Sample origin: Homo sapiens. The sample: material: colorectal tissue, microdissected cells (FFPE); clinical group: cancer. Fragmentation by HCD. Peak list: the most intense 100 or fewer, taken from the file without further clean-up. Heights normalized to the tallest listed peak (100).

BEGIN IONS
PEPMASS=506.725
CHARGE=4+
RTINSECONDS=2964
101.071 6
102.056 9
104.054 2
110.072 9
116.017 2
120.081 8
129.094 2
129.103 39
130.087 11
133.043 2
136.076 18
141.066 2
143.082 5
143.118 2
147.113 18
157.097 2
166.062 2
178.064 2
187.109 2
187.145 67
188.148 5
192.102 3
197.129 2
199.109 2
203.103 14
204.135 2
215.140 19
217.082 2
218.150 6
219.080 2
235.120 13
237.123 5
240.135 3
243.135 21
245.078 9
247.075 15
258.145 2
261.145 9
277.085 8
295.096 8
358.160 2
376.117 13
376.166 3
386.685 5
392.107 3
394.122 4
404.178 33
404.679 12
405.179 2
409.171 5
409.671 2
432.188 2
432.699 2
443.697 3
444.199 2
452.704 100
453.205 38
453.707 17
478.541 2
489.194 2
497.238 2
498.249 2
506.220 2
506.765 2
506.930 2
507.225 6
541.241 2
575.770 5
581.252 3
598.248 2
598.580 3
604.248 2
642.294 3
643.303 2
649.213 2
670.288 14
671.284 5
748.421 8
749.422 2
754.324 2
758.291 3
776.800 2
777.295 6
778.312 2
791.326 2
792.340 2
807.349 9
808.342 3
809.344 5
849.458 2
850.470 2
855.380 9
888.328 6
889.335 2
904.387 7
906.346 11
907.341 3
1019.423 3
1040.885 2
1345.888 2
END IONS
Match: TLEKC[Carbamidomethyl]C[Carbamidomethyl]AAADPHEC[Carbamidomethyl]YAK, probability 99%
Formula: C83H130N24O29S3
Monoisotopic mass: 2022.8598 Da
Backbone bonds with an ion: 11 of 16
Protein's organism: Homo sapiens
Stretches of unproven order: T1-L2, E3-K4, C14-Y15
Ion assignments:
147.11,y(1)
218.15,y(2)
541.24,y(4)
670.29,y(5)
807.35,y(6)
404.18,y(6)++
904.39,y(7)
452.70,y(7)++
1019.42,y(8)
581.25,y(10)++
776.80,y(13)++
215.14,b(2)
792.34,b(6)
432.19,b(7)++
129.10,y(1)-H2O
130.09,y(1)-NH3
443.70,y(7)-H2O++
197.13,b(2)-H2O
187.15,a(2)
143.08,int. AA
235.12,int. PH
240.14,int. EK-H2O
243.14,int. LE
258.15,int. EK
392.11,int. C[Carbamidomethyl]C[Carbamidomethyl]A
758.29,int. PHEC[Carbamidomethyl]YA
102.06,immonium E
110.07,immonium H
133.04,immonium C(cam)
136.08,immonium Y
188.15,a(2) M+1
404.68,y(6)++ M+1
405.18,y(6)++ M+2
444.20,y(7)-H2O++ M+1
453.21,y(7)++ M+1
453.71,y(7)++ M+2